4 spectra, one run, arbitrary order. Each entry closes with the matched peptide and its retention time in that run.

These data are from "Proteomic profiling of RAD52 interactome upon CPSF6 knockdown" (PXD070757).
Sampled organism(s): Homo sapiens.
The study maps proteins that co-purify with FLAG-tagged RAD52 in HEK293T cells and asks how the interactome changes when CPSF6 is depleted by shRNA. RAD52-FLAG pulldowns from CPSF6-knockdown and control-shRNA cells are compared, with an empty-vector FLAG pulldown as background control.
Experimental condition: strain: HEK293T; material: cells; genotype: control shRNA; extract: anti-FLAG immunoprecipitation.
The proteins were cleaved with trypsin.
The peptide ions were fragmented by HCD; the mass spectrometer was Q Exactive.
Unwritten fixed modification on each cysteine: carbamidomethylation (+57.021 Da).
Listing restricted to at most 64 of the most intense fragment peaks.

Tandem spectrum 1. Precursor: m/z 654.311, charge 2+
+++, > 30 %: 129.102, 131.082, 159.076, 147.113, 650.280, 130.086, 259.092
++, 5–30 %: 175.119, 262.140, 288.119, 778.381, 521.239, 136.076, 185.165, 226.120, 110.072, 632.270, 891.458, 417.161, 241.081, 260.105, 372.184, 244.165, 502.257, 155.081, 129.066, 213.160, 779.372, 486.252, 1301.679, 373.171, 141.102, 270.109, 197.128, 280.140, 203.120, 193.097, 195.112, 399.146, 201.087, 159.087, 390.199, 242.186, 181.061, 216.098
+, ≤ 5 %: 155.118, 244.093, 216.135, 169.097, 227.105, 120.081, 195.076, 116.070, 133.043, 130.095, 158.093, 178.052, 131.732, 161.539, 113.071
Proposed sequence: SAEELKEMQDK (near certain, 99%)
Identified fragments: y1+ +K (147.113), y2+ +D (262.140), y3+ +Q (390.199), y4+ +M (521.239), y5+ +E (650.280), y6+ +K (778.381), y7+ +L (891.458), b2+ +SA (159.076), b3+ +E (288.119), b4+ +E (417.161), y1-H2O+ (129.102), y1-NH3+ (130.086), y3-H2O+ (372.184), y3-NH3+ (373.171), y5-H2O+ (632.270), b3-H2O+ (270.109), a2+ (131.082), int(AE) (201.087), int(QD-CO) (216.098), int(EE-H2O) (241.081), int(LK) (242.186), int(QD) (244.093), int(EE) (259.092), int(MQ) (260.105)
RT (min): 16.6

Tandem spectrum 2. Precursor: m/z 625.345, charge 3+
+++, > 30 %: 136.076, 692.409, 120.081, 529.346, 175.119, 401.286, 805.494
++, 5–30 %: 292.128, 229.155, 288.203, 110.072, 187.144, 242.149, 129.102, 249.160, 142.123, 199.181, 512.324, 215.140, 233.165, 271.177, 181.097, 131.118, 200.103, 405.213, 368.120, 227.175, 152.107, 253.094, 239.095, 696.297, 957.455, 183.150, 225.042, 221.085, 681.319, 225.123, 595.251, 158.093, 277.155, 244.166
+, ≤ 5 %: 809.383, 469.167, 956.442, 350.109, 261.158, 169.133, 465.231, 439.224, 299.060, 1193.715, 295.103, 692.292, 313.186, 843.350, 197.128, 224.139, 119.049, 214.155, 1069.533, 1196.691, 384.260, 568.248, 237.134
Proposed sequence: LTDDHVQFLIYQILR (near certain, 99%)
Identified fragments: y1+ +R (175.119), y2+ +L (288.203), y3+ +I (401.286), y4+ +Q (529.346), y5+ +Y (692.409), y6+ +I (805.494), y9+ +QFL (1193.715), b2+ +LT (215.140), b6+ (681.319), b7+ +Q (809.383), b8+ +F (956.442), b9+ +L (1069.533), y1-NH3+ (158.093), y2-NH3+ (271.177), y3-NH3+ (384.260), y4-NH3+ (512.324), b2-H2O+ (197.128), a2+ (187.144), int(LI-CO) (199.181), int(QI-CO) (214.155), int(LI) (227.175), int(FL-CO) (233.165), int(HV) (237.134), int(QI) (242.149), int(IY-CO) (249.160), int(DH) (253.094), int(FL) (261.158), int(IY) (277.155), int(YQ) (292.128), int(DDH) (368.120), int(IYQ) (405.213), int(TDDH) (469.167), imm(H) (110.072), imm(F) (120.081), imm(Y) (136.076)
RT (min): 85.0

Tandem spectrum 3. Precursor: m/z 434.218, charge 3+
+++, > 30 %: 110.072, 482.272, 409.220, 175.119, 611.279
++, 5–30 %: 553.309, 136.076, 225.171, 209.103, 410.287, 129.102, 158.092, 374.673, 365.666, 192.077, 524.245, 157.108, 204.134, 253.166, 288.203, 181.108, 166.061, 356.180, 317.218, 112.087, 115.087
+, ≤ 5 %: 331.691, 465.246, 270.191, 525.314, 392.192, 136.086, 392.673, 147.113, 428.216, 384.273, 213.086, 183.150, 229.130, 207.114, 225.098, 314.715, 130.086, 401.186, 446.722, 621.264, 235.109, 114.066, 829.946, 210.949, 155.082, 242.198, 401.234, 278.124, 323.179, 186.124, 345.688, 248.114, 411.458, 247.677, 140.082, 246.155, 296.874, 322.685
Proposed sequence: RLPDAHSDYAR (near certain, 99%)
Identified fragments: y1+ +R (175.119), y2+ +A (246.155), y3+ +Y (409.220), y4+ +D (524.245), y5+ +S (611.279), y6++ +H (374.673), b2+ +RL (270.191), b4+ +PD (482.272), b5+ +A (553.309), b6++ +H (345.688), b8++ +SD (446.722), y1-H2O+ (157.108), y1-NH3+ (158.092), y2-NH3+ (229.130), y3-NH3+ (392.192), y6-H2O++ (365.666), y7-H2O++ (401.186), b2-NH3+ (253.166), b4-NH3+ (465.246), a2+ (242.198), a5+ (525.314), precursor-H2O+++ (428.216), int(AH-CO) (181.108), int(YA-CO) (207.114), int(AH) (209.103), int(PD) (213.086), int(HS) (225.098), int(YA) (235.109), imm(H) (110.072), imm(R-NH3) (112.087), imm(Y) (136.076)
RT (min): 14.6

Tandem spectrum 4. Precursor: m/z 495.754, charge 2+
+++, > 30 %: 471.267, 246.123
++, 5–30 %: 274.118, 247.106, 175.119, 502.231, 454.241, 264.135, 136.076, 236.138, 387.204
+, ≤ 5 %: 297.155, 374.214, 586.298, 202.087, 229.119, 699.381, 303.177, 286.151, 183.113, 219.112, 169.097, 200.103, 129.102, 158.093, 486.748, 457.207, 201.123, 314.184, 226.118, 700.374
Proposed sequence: QYLDPAQR (near certain, 99%)
Identified fragments: y1+ +R (175.119), y2+ +Q (303.177), y3+ +A (374.214), y4+ +P (471.267), y4++ (236.138), y5+ +D (586.298), y6+ +L (699.381), y1-NH3+ (158.093), y2-NH3+ (286.151), y4-NH3+ (454.241), b2-H2O+ (274.118), b3-H2O+ (387.204), b4-H2O+ (502.231), a2+ (264.135), precursor-H2O++ (486.748), int(PA) (169.097), int(AQ) (200.103), int(LD-CO) (201.123), int(LD) (229.119), int(PAQ) (297.155), imm(Y) (136.076)
RT (min): 20.7